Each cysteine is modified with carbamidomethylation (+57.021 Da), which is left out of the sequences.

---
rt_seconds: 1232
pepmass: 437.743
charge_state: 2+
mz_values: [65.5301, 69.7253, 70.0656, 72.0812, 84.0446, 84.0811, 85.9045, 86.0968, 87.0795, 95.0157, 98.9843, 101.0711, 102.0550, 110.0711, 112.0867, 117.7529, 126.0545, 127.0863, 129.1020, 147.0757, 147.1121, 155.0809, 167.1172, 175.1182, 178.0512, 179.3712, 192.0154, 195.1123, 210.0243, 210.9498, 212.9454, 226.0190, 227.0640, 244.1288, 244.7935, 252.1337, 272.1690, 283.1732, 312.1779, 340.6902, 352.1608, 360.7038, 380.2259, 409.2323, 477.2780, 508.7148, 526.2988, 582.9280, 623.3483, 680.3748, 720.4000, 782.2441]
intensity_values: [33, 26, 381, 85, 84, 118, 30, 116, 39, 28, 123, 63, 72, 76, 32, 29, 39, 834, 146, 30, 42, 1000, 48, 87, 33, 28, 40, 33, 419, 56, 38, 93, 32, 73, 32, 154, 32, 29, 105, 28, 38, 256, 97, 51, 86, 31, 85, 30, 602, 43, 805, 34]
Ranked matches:
1. PPGPPGPAGK	possible, 40%
2. another sequence or form	possible, 60%
Precursor neutral mass: 873.471 Da
Ion assignments:
mz,ion
147.1121,y1
526.2988,y6
623.3483,y7
312.1779,y7^2
680.3748,y8
340.6902,y8^2
195.1123,b2
252.1337,b3
129.1020,y1-H2O
167.1172,a2
70.0656,imm(P)
84.0811,imm(K-NH3)

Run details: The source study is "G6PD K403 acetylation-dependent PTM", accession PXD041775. Derived from Homo sapiens. The sample: strain: HEK293T; material: immunoprecipitated Flag-tagged G6PD (gel band); extract: anti-Flag immunoprecipitation, in-gel tryptic digest. The sample was digested using trypsin. Acquired on Q Exactive with HCD.